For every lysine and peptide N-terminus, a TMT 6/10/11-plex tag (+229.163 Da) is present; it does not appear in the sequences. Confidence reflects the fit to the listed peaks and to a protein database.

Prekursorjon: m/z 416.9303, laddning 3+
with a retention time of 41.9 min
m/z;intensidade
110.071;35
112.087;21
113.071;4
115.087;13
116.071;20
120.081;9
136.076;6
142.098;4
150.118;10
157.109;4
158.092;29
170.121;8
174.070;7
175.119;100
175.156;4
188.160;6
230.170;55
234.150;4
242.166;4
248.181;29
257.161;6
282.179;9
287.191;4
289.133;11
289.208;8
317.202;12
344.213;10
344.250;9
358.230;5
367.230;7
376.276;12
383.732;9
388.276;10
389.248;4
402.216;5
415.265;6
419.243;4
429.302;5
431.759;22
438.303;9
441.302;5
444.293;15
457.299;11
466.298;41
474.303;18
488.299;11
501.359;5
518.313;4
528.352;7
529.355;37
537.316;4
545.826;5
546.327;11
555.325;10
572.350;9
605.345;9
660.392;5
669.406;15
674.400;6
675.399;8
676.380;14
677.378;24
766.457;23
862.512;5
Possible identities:
1. PRPPQGLVR (prob. 99%)
Modifications: only the fixed ones | Theoretical neutral mass: 1247.7665 Da | Explained intensity: 46% | Bond coverage: 7 of 8 | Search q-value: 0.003 | Source protein: Mannosyl-oligosaccharide glucosidase (MOGS, Q13724) | Location: 666-674 | Residues whose order the peaks leave open: P1-R2
Explained peaks: 112.087 R-NH3 immonium | 157.109 y_1-H2O | 158.092 y_1-NH3 | 175.119 y_1 | 230.170 intact tag | 242.166 b_2^2+ | 257.161 y_2-NH3 | 282.179 b_3-NH3^2+ | 383.732 y_7^2+ | 431.759 b_6^2+ | 444.293 y_4 | 466.298 b_2-NH3 | 488.299 b_7^2+ | 555.325 y_5-NH3 | 572.350 y_5 | 669.406 y_6 | 766.457 y_7 | 862.512 b_6

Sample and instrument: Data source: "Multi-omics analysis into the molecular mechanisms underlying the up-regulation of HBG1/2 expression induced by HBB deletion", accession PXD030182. The sample derives from Homo sapiens. Conditions of this sample: strain: HUDEP2; material: cells; mixed conditions: wild type and HBB knockout. Enzyme: trypsin. MS2 spectra: HCD, acquired on LTQ Orbitrap.